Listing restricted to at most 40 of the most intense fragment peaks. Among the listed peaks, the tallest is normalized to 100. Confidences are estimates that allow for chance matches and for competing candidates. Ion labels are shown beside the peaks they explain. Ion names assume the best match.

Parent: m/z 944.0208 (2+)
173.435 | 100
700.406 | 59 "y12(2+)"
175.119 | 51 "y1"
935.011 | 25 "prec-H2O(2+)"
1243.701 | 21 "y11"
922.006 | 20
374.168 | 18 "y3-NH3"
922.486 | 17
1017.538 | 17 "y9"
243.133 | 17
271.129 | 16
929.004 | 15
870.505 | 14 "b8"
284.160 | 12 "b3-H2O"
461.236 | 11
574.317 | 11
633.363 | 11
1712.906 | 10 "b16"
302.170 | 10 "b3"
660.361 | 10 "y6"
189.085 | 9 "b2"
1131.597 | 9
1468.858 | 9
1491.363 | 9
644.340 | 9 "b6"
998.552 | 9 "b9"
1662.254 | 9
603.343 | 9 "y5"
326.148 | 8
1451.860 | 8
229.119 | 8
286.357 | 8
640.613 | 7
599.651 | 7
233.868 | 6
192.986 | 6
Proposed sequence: STLADRLIQQTGLVSER 99%
Modified residues: none; Elemental formula: C79H139N25O28; Mass error: +2.6 ppm; Matched intensity: 47%; Cleavages seen: 9 of 16; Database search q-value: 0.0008; Protein's organism: Clostridioides difficile

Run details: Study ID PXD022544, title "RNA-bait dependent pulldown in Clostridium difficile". The sample material stems from Clostridioides difficile 630. RNA-binding proteins of Clostridium difficile strain 630 were captured from cell lysate with biotinylated bait RNAs on streptavidin beads and identified by mass spectrometry. The sample: strain: 630; material: cell lysate; extract: RNA-bait pull-down eluate (streptavidin beads). Digestion: trypsin. Instrument and fragmentation method: Orbitrap Fusion, HCD.